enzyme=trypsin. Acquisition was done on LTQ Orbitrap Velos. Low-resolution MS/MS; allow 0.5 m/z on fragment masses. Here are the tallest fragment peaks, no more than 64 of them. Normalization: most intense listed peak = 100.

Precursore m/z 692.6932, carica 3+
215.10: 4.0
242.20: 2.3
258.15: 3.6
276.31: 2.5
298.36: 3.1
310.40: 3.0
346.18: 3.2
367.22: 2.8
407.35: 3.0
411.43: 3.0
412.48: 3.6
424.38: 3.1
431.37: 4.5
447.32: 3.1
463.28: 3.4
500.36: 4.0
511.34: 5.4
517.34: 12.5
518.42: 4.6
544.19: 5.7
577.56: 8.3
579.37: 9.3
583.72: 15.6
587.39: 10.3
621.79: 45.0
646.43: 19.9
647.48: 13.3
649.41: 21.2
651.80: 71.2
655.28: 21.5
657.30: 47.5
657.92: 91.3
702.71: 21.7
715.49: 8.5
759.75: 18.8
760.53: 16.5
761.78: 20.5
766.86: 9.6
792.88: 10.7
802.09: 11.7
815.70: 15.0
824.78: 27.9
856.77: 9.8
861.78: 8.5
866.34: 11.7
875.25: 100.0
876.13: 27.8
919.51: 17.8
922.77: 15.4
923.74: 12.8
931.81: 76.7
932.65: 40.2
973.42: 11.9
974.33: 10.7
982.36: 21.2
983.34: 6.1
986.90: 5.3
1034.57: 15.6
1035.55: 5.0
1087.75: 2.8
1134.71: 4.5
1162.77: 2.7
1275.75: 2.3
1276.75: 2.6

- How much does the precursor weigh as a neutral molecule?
  Taking the proton mass 1.00728 off the m/z and then multiplying by 3 gives 2075.058 Da.

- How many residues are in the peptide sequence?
  Its length is 17 residues.

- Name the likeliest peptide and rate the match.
  LTLTEDKLKDC[+57.0215]LENQQK
Est. probability: 0.98

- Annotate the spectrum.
  258.15 (y2-NH3); 310.40 (b3-H2O); 411.43 (b4-H2O); 500.36 (y4-NH3); 517.34 (y4); 518.42 (y4 iso1); 579.37 (b10(2+)); 583.72 (y14(3+)); 621.79 (y15(3+)); 646.43 (y5); 655.28 (y16(3+) or b6-H2O); 702.71 (y11(2+)); 815.70 (y13-H2O(2+)); 824.78 (y13(2+)); 875.25 (y14(2+)); 919.51 (y7); 922.77 (y15-H2O(2+)); 931.81 (y15(2+)); 982.36 (y16(2+)); 1034.57 (y8); 1035.55 (y8 iso1); 1162.77 (y9); 1275.75 (y10)